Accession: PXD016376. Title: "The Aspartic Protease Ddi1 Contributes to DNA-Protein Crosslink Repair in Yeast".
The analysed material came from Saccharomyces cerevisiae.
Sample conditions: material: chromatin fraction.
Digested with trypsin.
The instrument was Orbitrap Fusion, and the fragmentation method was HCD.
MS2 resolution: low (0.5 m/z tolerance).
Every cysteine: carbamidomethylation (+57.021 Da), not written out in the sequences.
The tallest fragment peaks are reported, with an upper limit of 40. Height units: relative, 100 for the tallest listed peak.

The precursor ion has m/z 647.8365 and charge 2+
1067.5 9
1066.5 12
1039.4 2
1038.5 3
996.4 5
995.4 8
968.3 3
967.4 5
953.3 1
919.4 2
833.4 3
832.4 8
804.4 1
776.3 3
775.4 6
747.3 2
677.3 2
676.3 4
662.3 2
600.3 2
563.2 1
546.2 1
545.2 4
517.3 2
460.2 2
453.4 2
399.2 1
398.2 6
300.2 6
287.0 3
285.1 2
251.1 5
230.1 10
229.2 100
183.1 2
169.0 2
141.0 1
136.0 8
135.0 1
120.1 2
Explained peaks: 229.2 = y2 +PL, 300.2 = y3 +A, 251.1 = b2 +LH, 398.2 = b3 +F, 545.2 = b4 +F, 676.3 = b5 +M, 775.4 = b6 +V, 832.4 = b7 +G, 995.4 = b8 +Y, 1066.5 = b9 +A, 747.3 = a6, 967.4 = a8, 1038.5 = a9, 120.1 = imm. F, 136.0 = imm. Y, 399.2 = b3 iso1, 546.2 = b4 iso1, 677.3 = b5 iso1, 776.3 = b6 iso1, 833.4 = b7 iso1, 996.4 = b8 iso1, 1067.5 = b9 iso1
Top hit: LHFFMVGYAPL (0.99)
Molecular formula: C65H91N13O13S
Mass error: +0.3 ppm
Explained intensity: 83%
Bonds covered: 8 of 10
From protein: Tubulin beta chain (TUB2, P02557)
Precursor neutral mass: 1293.658 Da
Termini: one end was not made by the enzyme
Order taken from the database: L1-H2, P10-L11